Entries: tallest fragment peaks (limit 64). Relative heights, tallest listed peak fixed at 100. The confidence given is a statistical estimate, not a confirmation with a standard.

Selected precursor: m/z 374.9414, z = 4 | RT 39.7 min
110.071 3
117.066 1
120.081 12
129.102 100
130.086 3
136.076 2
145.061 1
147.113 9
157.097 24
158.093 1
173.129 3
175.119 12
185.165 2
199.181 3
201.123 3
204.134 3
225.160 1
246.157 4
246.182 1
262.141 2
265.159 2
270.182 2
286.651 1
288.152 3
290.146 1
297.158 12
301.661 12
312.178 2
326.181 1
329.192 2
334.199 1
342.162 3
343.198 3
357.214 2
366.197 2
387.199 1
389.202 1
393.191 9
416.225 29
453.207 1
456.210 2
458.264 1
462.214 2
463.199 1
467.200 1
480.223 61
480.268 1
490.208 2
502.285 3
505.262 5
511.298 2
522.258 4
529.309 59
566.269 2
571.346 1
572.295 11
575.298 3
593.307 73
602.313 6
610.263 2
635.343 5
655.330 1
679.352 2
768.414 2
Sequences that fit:
1) VSGNAHVIM[Oxidation]PYHR | fairly high
Chemical formula: C65H101N21O18S
Calculated mass: 1495.7354 Da
Precursor mass error: +0.7 ppm
Intensity explained: 7%
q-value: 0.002
Source protein: Adenylosuccinate synthetase (purA, A0A857DMI8)
Location: 98-110
Organism: Dehalobacter restrictus
Measured neutral mass: 1495.736 Da
Fragment assignments: 110.071 = immonium H, 136.076 = immonium Y, 158.093 = y_1-NH3, 175.119 = y_1, 286.651 = y_4²⁺, 312.178 = y_2, 566.269 = b_6, 572.295 = y_4, 655.330 = y_5-CH4SO, 768.414 = y_6-CH4SO
Likely also present: GVLSM[Oxidation]AR [z=2] - 157.097 = b_2, 246.157 = y_2, 270.182 = b_3, 357.214 = b_4, 393.191 = y_3, 480.223 = y_4, 593.307 = y_5

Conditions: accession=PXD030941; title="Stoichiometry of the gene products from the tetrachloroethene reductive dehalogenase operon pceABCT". Organism of origin: Dehalobacter restrictus. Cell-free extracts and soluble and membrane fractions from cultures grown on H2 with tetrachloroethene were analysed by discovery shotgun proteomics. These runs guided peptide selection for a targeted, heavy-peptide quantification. Proteins were digested with trypsin. The spectra come from Orbitrap Exploris 480, and fragmentation was by HCD.